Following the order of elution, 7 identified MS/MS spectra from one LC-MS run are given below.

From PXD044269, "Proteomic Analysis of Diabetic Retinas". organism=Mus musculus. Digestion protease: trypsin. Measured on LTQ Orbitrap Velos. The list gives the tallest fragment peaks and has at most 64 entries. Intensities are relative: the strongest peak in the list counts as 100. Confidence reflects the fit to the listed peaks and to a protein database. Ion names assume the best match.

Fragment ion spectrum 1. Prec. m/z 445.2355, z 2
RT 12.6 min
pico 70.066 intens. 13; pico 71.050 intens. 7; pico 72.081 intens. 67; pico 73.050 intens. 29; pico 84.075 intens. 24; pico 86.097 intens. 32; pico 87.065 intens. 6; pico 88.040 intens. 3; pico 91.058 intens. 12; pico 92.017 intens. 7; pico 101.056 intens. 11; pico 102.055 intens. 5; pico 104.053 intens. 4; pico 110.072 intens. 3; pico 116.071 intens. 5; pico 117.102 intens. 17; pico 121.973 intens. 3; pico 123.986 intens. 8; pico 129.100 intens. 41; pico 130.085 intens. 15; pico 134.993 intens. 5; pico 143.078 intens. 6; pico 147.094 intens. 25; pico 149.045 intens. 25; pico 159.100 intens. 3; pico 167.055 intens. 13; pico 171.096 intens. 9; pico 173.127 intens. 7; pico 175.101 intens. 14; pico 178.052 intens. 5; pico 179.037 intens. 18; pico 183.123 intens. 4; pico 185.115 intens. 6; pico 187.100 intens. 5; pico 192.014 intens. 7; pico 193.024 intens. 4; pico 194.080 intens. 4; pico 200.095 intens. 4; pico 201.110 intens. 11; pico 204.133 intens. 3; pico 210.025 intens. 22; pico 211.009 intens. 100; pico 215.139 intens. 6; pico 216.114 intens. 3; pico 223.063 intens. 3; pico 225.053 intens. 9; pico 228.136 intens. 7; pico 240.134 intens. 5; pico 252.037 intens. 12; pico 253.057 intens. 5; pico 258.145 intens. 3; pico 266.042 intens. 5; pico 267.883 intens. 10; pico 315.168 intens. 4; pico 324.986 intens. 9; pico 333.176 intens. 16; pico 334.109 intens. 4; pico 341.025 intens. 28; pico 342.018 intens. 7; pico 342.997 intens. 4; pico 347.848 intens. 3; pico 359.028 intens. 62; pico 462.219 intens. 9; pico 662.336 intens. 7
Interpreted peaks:
333.176,y3
462.219,y4
662.336,y6
228.136,b2
315.168,b3
130.085,y1-NH3
258.145,y2-H2O
72.081,V immonium
86.097,L/I immonium
102.055,E immonium
Rank 1: VQSLEGEK
Posterior probability: 95%

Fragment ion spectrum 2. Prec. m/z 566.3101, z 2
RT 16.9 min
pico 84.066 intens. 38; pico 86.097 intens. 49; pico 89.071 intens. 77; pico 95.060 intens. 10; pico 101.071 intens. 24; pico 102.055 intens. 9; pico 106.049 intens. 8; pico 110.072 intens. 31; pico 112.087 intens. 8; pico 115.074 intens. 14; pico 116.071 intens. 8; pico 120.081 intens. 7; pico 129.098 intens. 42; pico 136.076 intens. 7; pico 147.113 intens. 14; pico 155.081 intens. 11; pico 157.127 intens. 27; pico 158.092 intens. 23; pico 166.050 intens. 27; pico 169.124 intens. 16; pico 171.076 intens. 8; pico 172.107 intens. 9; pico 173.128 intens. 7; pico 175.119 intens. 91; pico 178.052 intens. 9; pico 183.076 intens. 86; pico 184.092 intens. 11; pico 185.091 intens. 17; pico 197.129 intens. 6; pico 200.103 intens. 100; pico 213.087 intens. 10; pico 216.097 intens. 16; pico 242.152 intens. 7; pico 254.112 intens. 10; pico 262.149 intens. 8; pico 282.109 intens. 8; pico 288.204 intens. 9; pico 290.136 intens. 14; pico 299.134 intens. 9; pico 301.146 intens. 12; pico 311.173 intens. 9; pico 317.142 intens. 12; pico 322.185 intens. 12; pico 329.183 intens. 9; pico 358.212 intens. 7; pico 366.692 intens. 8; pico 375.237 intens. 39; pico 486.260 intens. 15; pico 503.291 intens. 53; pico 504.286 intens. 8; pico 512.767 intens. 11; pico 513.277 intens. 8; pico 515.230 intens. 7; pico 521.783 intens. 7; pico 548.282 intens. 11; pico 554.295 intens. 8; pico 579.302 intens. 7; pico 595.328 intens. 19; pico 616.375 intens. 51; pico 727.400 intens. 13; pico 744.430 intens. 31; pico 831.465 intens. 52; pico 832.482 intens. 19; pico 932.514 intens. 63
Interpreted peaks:
175.119,y1
262.149,y2
375.237,y3
503.291,y4
932.514,y9
200.103,b3
158.092,y1-NH3
358.212,y3-NH3
486.260,y4-NH3
521.783,y11-H2O(2+)
101.071,a2
172.107,a3
311.173,internal SQL-H2O
329.183,internal SQL
86.097,L/I immonium
112.087,R-NH3 immonium
Rank 1: AGALAASSQLSR
Posterior probability: 90%

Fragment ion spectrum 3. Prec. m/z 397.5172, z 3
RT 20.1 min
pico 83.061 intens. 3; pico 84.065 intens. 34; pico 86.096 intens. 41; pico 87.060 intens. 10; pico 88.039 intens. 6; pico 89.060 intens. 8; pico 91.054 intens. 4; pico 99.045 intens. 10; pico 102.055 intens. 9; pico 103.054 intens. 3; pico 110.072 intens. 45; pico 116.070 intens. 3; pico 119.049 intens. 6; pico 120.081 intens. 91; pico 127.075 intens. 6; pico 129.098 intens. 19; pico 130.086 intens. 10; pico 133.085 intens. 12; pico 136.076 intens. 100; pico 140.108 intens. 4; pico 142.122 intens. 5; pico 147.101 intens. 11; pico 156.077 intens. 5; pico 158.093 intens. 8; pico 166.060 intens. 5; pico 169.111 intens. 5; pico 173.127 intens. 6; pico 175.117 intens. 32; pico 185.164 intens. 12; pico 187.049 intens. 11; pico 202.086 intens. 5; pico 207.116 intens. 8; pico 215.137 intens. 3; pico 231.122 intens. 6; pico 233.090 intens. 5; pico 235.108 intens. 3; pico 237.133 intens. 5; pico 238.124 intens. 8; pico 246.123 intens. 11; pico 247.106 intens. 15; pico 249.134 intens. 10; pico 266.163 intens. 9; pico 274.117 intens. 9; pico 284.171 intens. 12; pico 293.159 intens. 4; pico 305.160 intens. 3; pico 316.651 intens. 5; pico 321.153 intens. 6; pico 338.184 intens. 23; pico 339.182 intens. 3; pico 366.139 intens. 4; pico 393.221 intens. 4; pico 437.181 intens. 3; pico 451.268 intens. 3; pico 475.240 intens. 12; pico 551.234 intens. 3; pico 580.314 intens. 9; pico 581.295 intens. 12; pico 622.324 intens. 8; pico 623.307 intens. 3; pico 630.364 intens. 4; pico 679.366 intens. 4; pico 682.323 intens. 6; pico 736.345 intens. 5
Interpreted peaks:
175.117,y1
338.184,y2
475.240,y3
238.124,y3(2+)
736.345,y5
246.123,y5(3+)
158.093,y1-NH3
321.153,y2-NH3
274.117,b2-H2O
437.181,b3-H2O
551.234,b4-H2O
110.072,H immonium
120.081,F immonium
136.076,Y immonium
Rank 1: QYYNFHYR
Posterior probability: 98%

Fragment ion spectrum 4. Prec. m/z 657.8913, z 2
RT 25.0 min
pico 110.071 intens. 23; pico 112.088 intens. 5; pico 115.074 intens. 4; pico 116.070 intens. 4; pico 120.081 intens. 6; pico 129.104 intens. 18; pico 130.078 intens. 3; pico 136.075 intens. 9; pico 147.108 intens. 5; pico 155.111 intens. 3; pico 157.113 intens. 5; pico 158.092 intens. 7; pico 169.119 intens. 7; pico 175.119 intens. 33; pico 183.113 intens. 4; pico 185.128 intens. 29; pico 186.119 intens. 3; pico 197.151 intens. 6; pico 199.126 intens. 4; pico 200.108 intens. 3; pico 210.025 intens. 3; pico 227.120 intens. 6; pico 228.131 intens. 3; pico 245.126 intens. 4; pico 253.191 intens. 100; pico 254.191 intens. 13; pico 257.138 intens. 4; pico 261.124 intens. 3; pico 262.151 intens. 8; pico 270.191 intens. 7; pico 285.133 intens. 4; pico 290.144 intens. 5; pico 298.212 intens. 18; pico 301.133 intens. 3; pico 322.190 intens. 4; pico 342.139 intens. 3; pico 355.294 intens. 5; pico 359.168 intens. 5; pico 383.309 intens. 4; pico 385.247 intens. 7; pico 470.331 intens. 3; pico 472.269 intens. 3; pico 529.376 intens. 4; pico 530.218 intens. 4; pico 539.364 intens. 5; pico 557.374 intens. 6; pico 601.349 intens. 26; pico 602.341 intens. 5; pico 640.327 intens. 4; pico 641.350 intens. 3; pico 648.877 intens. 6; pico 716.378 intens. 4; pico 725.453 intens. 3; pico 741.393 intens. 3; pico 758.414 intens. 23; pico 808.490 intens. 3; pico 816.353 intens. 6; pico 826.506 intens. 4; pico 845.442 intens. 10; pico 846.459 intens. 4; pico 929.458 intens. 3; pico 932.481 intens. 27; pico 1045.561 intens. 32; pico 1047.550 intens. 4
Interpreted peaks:
175.119,y1
262.151,y2
472.269,b4
158.092,y1-NH3
245.126,y2-NH3
648.877,precursor-H2O(2+)
112.088,R-NH3 immonium
Rank 1: TLKEQLNLLSR
Posterior probability: 90%

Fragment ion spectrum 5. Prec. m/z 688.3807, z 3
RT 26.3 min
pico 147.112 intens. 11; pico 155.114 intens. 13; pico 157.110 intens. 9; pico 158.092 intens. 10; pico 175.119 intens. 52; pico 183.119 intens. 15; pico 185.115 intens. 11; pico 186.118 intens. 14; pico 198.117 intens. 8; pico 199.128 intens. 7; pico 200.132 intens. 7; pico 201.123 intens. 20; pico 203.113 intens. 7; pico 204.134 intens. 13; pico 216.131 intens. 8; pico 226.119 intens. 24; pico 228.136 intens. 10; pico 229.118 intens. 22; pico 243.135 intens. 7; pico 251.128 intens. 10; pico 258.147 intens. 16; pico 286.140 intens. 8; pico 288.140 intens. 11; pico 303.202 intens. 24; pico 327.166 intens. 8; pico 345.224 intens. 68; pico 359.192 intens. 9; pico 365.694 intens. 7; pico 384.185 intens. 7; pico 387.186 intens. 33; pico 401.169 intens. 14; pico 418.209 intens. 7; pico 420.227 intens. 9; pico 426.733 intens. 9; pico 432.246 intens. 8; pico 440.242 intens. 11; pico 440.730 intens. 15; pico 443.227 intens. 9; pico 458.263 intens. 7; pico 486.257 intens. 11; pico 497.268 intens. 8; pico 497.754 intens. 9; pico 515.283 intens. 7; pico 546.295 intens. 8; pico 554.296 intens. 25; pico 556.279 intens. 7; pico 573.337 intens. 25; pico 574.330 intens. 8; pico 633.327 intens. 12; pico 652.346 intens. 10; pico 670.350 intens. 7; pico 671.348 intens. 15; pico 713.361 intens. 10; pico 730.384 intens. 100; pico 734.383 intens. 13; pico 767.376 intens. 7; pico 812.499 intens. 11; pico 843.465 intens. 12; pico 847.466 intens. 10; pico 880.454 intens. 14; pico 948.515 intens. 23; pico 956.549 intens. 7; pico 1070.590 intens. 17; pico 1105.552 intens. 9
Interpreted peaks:
175.119,y1
418.209,y3
546.295,y4
633.327,y5
730.384,y6
365.694,y6(2+)
843.465,y7
956.549,y8
1070.590,y9
229.118,b2
880.454,b8
440.730,b8(2+)
497.268,b9(2+)
554.296,b10(2+)
158.092,y1-NH3
713.361,y6-NH3
201.123,a2
Rank 1: LDSGKELHINLIPSKQDR
Posterior probability: 98%

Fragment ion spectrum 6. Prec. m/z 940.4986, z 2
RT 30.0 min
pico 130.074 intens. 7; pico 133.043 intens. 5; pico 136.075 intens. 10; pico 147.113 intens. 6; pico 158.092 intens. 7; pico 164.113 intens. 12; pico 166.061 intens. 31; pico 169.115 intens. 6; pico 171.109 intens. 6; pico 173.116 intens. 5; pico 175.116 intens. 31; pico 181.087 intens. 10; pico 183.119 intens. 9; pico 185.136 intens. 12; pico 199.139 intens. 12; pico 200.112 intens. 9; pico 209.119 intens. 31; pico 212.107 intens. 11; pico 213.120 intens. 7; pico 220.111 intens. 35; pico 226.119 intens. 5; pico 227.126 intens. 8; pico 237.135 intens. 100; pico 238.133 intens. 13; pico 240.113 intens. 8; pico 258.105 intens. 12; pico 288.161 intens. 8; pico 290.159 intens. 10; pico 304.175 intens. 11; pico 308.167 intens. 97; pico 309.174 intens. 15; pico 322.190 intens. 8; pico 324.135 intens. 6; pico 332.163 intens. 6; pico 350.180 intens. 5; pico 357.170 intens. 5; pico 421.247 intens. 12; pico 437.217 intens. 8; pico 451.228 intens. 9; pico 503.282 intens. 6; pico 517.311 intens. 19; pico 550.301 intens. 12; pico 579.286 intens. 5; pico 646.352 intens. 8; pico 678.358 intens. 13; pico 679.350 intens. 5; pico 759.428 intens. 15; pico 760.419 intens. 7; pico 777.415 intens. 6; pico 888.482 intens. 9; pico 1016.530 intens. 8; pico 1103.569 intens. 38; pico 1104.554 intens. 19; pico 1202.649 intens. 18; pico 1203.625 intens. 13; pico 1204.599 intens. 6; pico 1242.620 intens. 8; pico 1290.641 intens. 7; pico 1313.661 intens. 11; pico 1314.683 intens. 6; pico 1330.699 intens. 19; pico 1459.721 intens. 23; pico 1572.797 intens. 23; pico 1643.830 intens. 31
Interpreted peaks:
175.116,y1
517.311,y4
646.352,y5
759.428,y6
888.482,y7
1016.530,y8
1103.569,y9
1202.649,y10
1330.699,y11
1459.721,y12
1572.797,y13
1643.830,y14
237.135,b2
308.167,b3
550.301,b5
678.358,b6
777.415,b7
158.092,y1-NH3
1313.661,y11-NH3
290.159,b3-H2O
1104.554,b10-NH3
322.190,internal HAL
451.228,internal HALE
Rank 1: VHALEQVSQELETQLR
Posterior probability: 99%

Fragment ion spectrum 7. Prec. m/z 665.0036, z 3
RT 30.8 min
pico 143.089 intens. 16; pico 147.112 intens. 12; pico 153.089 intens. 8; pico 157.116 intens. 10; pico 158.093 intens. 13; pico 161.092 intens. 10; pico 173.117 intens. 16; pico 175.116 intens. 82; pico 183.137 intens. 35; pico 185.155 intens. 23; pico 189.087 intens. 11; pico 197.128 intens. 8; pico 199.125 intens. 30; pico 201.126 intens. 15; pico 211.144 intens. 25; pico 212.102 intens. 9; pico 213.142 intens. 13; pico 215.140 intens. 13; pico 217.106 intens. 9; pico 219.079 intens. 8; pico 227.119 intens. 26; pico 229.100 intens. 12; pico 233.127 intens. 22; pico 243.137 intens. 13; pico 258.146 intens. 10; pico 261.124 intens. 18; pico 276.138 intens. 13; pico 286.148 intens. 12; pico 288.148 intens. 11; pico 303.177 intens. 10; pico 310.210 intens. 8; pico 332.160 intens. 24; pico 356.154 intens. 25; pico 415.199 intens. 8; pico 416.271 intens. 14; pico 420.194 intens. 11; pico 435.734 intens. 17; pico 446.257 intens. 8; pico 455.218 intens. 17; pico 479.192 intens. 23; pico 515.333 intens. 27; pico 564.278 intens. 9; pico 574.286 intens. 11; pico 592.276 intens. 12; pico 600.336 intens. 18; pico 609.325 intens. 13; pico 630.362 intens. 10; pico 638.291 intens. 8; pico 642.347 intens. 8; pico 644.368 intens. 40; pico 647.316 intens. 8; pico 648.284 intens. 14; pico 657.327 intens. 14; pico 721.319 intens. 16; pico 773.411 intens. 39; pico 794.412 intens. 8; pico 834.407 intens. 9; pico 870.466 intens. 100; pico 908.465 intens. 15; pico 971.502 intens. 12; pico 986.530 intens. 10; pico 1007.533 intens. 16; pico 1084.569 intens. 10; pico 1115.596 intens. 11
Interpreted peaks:
175.116,y1
303.177,y2
515.333,y4
644.368,y5
773.411,y6
870.466,y7
435.734,y7(2+)
971.502,y8
189.087,b2
158.093,y1-NH3
286.148,y2-NH3
161.092,a2
258.146,a3
332.160,internal PYA
479.192,internal PYAM[+15.9949]
592.276,internal PYAM[+15.9949]L
721.319,internal PYAM[+15.9949]LE
Rank 1: STPYAM[+15.9949]LELTPEEVIQR
Posterior probability: 99%